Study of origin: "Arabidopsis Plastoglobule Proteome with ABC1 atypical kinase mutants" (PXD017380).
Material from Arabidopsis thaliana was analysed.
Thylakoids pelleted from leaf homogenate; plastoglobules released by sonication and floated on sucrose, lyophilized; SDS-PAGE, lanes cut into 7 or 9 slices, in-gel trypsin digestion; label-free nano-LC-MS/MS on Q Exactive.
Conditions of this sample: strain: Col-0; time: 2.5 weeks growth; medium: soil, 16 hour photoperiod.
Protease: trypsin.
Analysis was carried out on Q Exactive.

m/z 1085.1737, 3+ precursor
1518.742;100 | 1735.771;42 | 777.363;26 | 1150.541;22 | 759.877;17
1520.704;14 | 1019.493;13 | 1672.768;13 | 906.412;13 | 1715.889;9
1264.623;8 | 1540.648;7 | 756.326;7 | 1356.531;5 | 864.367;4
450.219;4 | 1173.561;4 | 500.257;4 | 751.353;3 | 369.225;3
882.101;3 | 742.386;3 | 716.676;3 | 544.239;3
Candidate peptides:
- LMDYGFHGPTM(+15.99)SWPVPGTLMIEPTESESK, 80%
- LM(+15.99)DYGFHGPTMSWPVPGTLMIEPTESESK, 5%
Same sequence; the site is what is uncertain.
Assignments (first sequence): y4 450.219; y7 777.363; y8 906.412; y9 1019.493; y10 1150.541; y14 1518.742; y14 2+ 759.877; b7 864.367; b15 1735.771; y14-NH3 2+ 751.353; int. PGTLM 500.257